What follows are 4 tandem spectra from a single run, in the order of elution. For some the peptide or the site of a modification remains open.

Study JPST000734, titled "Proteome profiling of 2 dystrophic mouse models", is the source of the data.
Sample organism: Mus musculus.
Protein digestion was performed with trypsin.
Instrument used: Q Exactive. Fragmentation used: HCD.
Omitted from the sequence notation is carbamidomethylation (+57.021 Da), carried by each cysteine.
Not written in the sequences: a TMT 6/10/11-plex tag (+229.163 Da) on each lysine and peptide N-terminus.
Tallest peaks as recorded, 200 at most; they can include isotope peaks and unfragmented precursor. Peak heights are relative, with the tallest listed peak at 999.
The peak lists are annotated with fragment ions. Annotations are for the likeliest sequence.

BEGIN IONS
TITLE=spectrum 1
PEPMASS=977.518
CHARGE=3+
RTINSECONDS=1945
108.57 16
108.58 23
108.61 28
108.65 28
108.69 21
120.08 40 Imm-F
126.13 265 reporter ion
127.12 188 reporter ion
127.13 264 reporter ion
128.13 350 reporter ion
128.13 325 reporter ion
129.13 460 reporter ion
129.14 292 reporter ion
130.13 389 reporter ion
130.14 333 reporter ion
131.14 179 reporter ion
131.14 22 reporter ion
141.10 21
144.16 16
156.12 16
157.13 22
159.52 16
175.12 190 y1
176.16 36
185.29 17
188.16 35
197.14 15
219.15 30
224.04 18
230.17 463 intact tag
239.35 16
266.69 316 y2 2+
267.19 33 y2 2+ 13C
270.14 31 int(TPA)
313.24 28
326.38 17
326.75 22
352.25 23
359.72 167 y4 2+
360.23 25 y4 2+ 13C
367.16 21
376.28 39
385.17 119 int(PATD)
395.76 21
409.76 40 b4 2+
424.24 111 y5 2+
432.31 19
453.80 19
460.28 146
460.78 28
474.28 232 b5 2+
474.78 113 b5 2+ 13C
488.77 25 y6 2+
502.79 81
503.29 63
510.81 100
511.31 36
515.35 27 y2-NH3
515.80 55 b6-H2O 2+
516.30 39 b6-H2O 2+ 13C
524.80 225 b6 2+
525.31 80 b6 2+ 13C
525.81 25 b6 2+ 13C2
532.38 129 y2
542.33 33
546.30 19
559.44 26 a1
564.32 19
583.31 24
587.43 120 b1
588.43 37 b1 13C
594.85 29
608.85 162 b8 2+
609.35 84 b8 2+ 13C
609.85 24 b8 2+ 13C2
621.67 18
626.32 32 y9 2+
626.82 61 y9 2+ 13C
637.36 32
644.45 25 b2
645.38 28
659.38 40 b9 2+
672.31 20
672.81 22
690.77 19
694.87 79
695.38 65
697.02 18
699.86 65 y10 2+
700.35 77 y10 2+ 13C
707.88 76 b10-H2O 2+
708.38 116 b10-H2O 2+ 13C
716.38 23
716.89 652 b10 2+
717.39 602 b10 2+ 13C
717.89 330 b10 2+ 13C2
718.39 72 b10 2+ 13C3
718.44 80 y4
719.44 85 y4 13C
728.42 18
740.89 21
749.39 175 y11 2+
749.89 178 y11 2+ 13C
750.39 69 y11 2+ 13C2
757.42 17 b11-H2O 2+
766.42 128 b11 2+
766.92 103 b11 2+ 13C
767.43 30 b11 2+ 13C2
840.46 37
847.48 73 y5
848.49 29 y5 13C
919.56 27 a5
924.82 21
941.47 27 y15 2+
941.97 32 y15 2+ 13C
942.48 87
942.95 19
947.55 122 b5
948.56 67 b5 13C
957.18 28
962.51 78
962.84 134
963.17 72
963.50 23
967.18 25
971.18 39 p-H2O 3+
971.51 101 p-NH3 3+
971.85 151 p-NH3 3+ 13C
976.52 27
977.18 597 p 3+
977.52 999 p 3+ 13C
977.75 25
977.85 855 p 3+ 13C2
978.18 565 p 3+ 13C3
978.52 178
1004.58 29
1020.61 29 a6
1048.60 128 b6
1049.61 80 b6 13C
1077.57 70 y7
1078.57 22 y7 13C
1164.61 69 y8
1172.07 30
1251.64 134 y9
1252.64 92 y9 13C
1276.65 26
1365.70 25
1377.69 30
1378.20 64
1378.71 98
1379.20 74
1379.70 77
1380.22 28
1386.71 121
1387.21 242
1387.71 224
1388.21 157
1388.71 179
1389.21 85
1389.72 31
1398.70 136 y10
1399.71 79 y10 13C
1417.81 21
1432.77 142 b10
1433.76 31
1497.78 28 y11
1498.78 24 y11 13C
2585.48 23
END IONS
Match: KGSSETPATDVFSSTEEGEKR as its M+1 isotope (0.99)
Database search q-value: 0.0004

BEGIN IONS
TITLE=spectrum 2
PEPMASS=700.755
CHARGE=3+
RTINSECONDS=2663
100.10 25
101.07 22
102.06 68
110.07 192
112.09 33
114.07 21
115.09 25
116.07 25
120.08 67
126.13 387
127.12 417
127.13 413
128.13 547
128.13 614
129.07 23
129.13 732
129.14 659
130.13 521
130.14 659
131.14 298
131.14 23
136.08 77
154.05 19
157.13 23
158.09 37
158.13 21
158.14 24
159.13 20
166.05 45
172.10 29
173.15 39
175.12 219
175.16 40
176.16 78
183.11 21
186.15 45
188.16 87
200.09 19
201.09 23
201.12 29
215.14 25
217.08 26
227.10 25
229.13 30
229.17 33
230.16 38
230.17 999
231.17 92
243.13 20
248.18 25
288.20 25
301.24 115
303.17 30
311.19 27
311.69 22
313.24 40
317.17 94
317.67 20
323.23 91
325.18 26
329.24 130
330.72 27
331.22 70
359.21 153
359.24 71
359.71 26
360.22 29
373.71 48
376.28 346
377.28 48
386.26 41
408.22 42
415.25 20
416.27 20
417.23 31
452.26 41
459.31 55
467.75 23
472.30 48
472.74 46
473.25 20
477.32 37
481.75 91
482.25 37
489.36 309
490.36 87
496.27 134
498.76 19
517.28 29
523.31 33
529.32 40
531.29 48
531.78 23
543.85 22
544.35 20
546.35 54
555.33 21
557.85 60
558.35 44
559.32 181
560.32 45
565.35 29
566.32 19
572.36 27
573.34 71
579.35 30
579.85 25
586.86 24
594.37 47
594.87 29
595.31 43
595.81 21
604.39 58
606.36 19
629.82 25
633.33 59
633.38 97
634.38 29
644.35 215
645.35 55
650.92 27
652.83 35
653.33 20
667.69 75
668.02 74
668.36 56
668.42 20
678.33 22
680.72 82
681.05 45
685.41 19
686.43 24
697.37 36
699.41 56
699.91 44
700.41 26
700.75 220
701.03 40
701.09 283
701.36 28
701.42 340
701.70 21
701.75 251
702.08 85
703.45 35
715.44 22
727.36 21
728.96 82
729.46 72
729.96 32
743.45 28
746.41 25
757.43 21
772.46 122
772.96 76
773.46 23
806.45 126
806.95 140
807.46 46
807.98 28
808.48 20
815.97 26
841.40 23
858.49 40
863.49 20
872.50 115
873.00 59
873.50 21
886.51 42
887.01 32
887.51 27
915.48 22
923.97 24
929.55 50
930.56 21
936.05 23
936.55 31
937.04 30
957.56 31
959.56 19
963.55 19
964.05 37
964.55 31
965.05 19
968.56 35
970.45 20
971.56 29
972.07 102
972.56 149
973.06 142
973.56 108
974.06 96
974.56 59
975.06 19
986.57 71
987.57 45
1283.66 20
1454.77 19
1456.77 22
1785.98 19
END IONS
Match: no reliable match

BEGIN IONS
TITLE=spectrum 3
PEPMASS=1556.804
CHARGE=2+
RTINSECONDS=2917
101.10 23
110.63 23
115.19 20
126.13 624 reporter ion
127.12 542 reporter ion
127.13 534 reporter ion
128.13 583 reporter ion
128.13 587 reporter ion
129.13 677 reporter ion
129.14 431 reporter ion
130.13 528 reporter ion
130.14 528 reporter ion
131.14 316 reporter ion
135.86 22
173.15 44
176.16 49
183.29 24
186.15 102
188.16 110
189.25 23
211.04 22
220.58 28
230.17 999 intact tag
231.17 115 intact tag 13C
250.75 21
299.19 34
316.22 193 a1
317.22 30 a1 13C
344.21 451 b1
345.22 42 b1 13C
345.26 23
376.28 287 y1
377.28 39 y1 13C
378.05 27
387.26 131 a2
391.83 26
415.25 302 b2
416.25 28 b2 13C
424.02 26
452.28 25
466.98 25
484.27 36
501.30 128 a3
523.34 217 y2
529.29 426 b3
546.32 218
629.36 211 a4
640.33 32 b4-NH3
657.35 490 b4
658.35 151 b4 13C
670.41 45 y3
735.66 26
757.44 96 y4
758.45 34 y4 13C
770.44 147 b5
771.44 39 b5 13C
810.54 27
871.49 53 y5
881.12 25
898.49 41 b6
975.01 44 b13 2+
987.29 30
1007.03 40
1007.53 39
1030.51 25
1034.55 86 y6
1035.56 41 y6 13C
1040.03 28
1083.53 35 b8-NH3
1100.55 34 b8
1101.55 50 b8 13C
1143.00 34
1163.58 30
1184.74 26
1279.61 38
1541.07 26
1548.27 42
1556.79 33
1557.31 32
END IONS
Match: NANQIQSDNVYKDEYNSFFK as its M+1 isotope (0.99)
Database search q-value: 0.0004

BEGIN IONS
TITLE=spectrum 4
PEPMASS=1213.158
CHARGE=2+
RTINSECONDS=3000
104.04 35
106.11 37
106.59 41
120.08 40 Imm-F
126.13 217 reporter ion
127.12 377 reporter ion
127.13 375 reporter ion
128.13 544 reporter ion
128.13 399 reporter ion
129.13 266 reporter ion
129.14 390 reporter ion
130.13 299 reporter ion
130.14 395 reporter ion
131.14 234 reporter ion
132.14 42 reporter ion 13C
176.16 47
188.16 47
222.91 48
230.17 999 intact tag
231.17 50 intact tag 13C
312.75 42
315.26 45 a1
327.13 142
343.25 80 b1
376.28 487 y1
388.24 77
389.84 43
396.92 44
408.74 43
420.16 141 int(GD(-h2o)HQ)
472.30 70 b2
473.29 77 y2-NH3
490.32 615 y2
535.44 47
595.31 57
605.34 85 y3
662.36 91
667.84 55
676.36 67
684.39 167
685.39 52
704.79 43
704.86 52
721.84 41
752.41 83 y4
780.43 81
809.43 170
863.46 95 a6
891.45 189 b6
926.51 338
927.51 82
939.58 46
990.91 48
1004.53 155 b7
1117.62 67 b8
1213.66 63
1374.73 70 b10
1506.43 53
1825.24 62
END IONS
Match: LEGD(-h2o)HQLLQESLVFDNK (0.85)
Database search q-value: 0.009